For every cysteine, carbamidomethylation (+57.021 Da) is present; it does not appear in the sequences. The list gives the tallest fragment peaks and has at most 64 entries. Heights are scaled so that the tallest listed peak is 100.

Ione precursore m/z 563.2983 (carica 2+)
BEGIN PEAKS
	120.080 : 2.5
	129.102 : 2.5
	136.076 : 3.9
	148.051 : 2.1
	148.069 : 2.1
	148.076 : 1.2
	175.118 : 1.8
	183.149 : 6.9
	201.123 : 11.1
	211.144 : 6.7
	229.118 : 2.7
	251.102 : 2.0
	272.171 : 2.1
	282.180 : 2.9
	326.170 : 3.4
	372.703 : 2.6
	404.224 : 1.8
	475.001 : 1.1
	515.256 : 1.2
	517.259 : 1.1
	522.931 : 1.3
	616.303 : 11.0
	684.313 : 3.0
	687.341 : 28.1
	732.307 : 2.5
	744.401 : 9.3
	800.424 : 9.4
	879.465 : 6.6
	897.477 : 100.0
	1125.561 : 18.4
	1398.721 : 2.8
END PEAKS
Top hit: DLPLATENPR
How sure: 99%
Competing matches: none found
Theoretical neutral mass: 1124.5826 Da | Precursor error: -0.5 ppm | Explained intensity: 76% | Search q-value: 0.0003 | Source protein: Phosphatidylinositol 3,4,5-trisphosphate 5-phosphatase 1 (Inpp5d, Q9ES52) | Taxon: Mus musculus | Neutral mass: 1124.582 Da
Annotation:
| m/z | ion |
|---|---|
| 175.118 | y1 |
| 272.171 | y2 |
| 515.256 | y4 |
| 616.303 | y5 |
| 687.341 | y6 |
| 800.424 | y7 |
| 897.477 | y8 |
| 229.118 | b2 |
| 326.170 | b3 |
| 879.465 | y8-H2O |
| 201.123 | a2 |
| 183.149 | LP-CO internal |
| 211.144 | LP internal |
| 282.180 | PLA internal |

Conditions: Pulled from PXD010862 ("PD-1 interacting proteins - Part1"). The sample is from Mus musculus. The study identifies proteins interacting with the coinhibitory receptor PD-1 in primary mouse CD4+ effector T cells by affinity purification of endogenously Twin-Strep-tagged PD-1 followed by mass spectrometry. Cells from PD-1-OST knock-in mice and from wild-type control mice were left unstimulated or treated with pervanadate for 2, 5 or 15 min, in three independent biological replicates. Experimental condition: material: CD4+ effector T cells; extract: Strep-Tactin affinity purification of PD-1 complexes. Enzyme: trypsin. MS/MS acquired on Orbitrap Fusion Lumos. Fragments with a clear isotope pattern were recalculated as singly charged ions.